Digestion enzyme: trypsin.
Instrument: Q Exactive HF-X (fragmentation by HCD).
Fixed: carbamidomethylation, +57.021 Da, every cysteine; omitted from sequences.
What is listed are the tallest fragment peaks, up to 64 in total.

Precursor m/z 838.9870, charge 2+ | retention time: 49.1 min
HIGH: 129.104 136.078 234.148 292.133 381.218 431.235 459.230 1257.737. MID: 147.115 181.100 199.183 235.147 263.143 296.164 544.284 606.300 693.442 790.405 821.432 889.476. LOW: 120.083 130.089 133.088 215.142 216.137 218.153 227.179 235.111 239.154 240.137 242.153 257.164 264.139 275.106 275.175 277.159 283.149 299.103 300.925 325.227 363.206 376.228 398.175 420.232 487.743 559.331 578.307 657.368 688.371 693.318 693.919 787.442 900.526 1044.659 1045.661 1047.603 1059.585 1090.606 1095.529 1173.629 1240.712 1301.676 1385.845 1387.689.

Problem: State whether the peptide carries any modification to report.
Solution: The answer is no.

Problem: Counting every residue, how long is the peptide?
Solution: The peptide is 15 residues long.

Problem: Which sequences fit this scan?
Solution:
  YQKPLFIVENGLGAK 99%

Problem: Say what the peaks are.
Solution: immonium F (120.08), y(1)-18 (129.10), y(1)-17 (130.09), immonium Y (136.08), y(1) (147.12), y(2) (218.15), internal LGA (242.15), y(3)-18 (257.16), a(2) (264.14), b(2)-17 (275.11), y(3) (275.18), b(2) (292.13), b(3) (420.23), y(6) (559.33), y(7) (688.37), y(8) (787.44), y(9) (900.53), y(10) (1047.60), y(12)-17 (1240.71), y(12) (1257.74), y(13) (1385.85)

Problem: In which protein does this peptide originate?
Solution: 6-phospho-beta-glucosidase (MX635_07350, A0AAW8REY9, Carnobacterium divergens), residues 371 to 385 (other genes whose proteins hold it: 1).

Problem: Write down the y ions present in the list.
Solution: y1, y2, y3, y6, y7, y8, y9, y10, y12 and y13.